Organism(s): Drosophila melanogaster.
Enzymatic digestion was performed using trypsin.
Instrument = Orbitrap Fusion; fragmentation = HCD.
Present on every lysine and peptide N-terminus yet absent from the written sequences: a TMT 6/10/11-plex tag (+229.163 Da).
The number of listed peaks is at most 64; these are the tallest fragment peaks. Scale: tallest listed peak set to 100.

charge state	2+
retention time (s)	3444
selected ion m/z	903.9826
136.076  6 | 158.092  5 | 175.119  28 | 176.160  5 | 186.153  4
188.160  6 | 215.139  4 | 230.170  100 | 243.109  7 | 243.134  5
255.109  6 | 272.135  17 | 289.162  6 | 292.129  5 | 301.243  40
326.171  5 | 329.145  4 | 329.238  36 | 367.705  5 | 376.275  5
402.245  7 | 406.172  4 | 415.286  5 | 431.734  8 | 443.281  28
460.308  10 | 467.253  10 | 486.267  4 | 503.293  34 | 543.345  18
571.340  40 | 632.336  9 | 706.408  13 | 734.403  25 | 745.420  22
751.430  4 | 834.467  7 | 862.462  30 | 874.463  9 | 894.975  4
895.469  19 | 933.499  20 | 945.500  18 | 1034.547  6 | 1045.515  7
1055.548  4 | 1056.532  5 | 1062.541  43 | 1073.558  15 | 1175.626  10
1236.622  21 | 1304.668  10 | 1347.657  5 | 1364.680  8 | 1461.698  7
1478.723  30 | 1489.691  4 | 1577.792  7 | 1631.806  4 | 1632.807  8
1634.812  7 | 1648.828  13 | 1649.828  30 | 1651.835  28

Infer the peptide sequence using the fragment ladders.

In neutral form, the 2+ precursor at m/z 903.9826 has a mass of 1805.951 Da.

For the y series, read from the C-terminus and start from water plus a proton (19.018):
y1 175.119: +156.101 = R
y2 289.162: +114.043 = N
y3 402.245: +113.083 = L/I
y4 503.293: +101.048 = T
y5 632.336: +129.043 = E
y6 745.420: +113.084 = L/I
y7 874.463: +129.043 = E
y8 945.500: +71.037 = A
y9 1073.558: +128.058 = Q
y10 1236.622: +163.064 = Y
y11 1364.680: +128.058 = Q
y12 1478.723: +114.043 = N
Delta (MH+ - last y): 328.23 = V with the terminal +229.16

Here is the b series, read from the N-terminus and starting from a proton (1.007):
b1 329.238: +328.231 = V with the terminal +229.16
b2 443.281: +114.043 = N
b3 571.340: +128.059 = Q
b4 734.403: +163.063 = Y
b5 862.462: +128.059 = Q
b6 933.499: +71.037 = A
b7 1062.541: +129.042 = E
b8 1175.626: +113.085 = L/I
b9 1304.668: +129.042 = E

The spectrum matches VNQYQAEIETLNR, whose calculated mass is 1805.947 Da. The steps do not tell L from I, so the letters chosen there are not shown by the ladders.

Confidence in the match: secure
Peak labels: 175.119 (y1), 289.162 (y2), 402.245 (y3), 503.293 (y4), 632.336 (y5), 745.420 (y6), 874.463 (y7), 945.500 (y8), 1073.558 (y9), 1236.622 (y10), 1364.680 (y11), 1478.723 (y12), 329.238 (b1), 443.281 (b2), 571.340 (b3), 734.403 (b4), 862.462 (b5), 933.499 (b6), 1062.541 (b7), 1175.626 (b8), 1304.668 (b9), 158.092 (y1-NH3), 272.135 (y2-NH3), 486.267 (y4-NH3), 1055.548 (y9-H2O), 1056.532 (y9-NH3), 1347.657 (y11-NH3), 1461.698 (y12-NH3), 1045.515 (b7-NH3), 301.243 (a1), 415.286 (a2), 543.345 (a3), 706.408 (a4), 834.467 (a5), 1034.547 (a7), 894.975 (precursor-H2O^2), 895.469 (precursor-NH3^2), 215.139 (int. TL), 243.109 (int. NQ), 243.134 (int. EI), 292.129 (int. QY), 329.145 (int. QAE), 406.172 (int. NQY), 136.076 (Y immonium), 230.170 (intact tag)